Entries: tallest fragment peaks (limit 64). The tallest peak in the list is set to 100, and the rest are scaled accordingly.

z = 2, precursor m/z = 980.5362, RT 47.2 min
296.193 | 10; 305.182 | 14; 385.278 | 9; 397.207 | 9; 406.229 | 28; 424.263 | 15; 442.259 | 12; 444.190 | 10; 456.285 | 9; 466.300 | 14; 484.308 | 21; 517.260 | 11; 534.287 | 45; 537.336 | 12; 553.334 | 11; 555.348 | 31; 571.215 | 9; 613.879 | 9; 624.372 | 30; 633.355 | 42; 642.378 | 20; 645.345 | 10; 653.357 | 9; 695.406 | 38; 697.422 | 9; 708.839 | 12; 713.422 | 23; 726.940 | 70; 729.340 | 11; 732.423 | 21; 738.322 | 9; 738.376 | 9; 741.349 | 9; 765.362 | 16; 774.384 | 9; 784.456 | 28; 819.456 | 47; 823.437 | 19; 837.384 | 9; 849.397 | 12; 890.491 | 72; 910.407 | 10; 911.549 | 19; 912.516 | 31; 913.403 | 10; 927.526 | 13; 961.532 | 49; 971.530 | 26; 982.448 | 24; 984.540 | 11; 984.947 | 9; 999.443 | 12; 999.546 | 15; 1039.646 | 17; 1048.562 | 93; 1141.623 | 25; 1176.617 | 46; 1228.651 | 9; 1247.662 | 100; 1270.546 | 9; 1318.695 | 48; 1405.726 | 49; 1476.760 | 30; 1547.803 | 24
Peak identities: 305.182: y(3) +GTK | 406.229: y(4) +T | 534.287: y(5) +Q | 633.355: y(6) +V | 732.423: y(7) +V | 819.456: y(8) +S | 890.491: y(9) +A | 961.532: y(10) +A | 1048.562: y(11) +S | 1176.617: y(12) +Q | 1247.662: y(13) +A | 1318.695: y(14) +A | 1405.726: y(15) +S | 1476.760: y(16) +A | 1547.803: y(17) +A | 484.308: b(5) | 555.348: b(6) +A | 642.378: b(7) +S | 713.422: b(8) +A | 784.456: b(9) +A | 912.516: b(10) +Q | 999.546: b(11) +S | 1141.623: b(13) +AA | 1228.651: b(14) +S | 517.260: y(5)-NH3 | 296.193: b(3)-H2O | 466.300: b(5)-H2O | 537.336: b(6)-H2O | 624.372: b(7)-H2O | 695.406: b(8)-H2O | 971.530: prec-H2O²⁺
Putative peptide: LSLVAASAAQSAASVVQTGTK 0.99
Mods: none; Molecular formula: C83H146N24O30; Monoisotopic mass: 1959.0637 Da; Error: -3.0 ppm; Share of listed intensity explained: 70%; Neutral mass: 1959.058 Da; Residues the ladder does not order: L1-V4, G19-K21

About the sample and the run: The sample under study is from Arabidopsis thaliana. Sample conditions: extract: IgG bead affinity purification, in-gel tryptic digest. Proteolysis was carried out with trypsin. The instrument used was maXis.